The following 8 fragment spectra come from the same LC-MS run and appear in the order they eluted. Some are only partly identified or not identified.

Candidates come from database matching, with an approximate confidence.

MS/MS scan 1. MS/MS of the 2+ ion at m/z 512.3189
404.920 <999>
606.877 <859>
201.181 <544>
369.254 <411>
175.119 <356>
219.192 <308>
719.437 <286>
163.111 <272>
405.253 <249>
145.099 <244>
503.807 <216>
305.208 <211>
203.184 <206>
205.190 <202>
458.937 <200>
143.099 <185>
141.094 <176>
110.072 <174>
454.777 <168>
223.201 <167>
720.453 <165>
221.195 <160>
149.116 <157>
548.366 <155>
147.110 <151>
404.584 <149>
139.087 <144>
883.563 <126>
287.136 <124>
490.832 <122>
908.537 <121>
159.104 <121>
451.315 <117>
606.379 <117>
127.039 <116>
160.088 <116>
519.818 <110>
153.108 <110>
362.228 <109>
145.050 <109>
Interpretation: unassigned

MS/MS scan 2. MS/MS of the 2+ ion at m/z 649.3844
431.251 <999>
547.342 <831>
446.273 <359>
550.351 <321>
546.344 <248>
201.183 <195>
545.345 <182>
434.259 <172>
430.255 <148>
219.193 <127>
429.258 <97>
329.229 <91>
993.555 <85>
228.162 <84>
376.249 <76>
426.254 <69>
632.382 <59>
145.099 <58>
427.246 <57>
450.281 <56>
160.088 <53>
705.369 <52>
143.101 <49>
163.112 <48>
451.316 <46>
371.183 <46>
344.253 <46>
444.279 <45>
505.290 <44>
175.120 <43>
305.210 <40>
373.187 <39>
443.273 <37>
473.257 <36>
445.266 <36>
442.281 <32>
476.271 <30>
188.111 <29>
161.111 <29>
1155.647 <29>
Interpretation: [iTRAQ8plex]-AEAEAAK[iTRAQ8plex], weak, 55% or none of these, weak, 45%
Peak identities: whole tag (305.210); b1 (376.249); y1 (451.316); b2 (505.290); b4 (705.369)

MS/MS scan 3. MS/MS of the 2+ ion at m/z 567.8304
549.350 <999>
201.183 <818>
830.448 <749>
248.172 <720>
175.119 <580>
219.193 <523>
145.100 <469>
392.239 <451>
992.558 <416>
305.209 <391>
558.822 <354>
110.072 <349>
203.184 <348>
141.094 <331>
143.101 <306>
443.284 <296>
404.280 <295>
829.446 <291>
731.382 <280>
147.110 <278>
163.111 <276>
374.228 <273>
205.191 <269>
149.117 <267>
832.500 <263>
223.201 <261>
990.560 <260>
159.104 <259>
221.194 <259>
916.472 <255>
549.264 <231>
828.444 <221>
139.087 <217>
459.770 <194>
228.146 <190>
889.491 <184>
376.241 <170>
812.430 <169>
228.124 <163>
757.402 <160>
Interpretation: no reliable match

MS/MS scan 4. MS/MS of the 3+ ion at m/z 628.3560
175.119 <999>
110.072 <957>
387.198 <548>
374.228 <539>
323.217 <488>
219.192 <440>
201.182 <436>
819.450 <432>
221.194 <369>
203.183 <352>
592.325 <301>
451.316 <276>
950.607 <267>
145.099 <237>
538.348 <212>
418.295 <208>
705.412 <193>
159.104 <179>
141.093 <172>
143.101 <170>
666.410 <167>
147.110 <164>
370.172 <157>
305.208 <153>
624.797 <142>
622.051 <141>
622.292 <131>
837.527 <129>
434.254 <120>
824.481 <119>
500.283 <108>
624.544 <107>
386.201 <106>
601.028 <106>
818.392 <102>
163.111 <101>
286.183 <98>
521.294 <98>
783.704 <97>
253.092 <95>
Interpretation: unknown

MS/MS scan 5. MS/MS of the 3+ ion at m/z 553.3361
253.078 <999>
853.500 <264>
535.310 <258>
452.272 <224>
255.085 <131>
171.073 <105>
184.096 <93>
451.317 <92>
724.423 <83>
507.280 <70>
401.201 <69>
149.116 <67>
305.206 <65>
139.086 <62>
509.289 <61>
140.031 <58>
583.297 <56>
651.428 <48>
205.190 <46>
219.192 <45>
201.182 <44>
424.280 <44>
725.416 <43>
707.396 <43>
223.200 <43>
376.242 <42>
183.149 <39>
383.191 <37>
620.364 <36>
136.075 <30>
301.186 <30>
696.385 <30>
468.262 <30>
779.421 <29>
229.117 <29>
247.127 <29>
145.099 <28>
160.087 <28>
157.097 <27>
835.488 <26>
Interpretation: [iTRAQ8plex]-YDLTPITVK[iTRAQ8plex], weak, 40% or none of these, weak, 60%
Peak identities: Imm-Y (136.075); y1 (451.317); b2 (583.297); y3 (651.428); b3 (696.385); b4-H2O (779.421)

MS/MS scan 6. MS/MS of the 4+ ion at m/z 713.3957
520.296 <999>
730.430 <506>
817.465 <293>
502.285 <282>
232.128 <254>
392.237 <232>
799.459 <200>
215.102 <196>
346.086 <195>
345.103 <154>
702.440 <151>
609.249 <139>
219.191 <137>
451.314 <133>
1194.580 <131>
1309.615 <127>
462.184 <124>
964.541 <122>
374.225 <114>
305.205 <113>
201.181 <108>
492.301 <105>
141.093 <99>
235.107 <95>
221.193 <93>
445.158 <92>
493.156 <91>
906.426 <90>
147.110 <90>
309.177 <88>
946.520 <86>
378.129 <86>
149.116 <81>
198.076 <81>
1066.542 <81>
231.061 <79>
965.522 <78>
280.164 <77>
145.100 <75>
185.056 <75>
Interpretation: [iTRAQ8plex]-GVTFDTGGISLK[iTRAQ8plex]PSANMDK[iTRAQ8plex], weak, 55% or none of these, weak, 45%
Peak identities: y1 (451.314); y7 (1066.542)

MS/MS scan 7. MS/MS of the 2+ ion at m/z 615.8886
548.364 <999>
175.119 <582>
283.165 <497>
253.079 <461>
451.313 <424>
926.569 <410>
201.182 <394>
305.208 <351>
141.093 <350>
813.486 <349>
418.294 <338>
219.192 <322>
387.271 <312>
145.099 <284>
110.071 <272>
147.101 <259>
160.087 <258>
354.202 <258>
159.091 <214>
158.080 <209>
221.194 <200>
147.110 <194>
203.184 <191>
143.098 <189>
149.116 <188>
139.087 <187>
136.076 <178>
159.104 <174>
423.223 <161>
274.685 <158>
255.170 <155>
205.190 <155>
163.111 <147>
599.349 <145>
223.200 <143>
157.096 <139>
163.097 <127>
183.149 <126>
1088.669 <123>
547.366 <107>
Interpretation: not identified

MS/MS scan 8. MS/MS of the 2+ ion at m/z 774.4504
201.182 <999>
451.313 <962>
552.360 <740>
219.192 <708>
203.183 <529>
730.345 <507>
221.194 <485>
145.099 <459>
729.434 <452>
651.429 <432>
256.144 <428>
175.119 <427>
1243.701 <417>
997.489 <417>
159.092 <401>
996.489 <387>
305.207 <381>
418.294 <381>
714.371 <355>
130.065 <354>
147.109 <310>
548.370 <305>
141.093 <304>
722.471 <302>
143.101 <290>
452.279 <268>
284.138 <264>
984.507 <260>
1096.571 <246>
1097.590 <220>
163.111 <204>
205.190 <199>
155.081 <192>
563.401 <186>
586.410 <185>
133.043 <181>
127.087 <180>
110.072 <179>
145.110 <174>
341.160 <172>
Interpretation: [iTRAQ8plex]-FFDGVNIK[iTRAQ8plex], weak, 55% or none of these, weak, 45%
Peak identities: y1 (451.313); b1 (452.279); b3 (714.371); b6 (984.507); b7 (1097.590)

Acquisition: Source species: Penaeus vannamei. Sample conditions: material: hepatopancreas; treatment: white spot syndrome virus infection; time: 12 h post infection. Enzyme: trypsin. Acquisition was done on Q Exactive HF.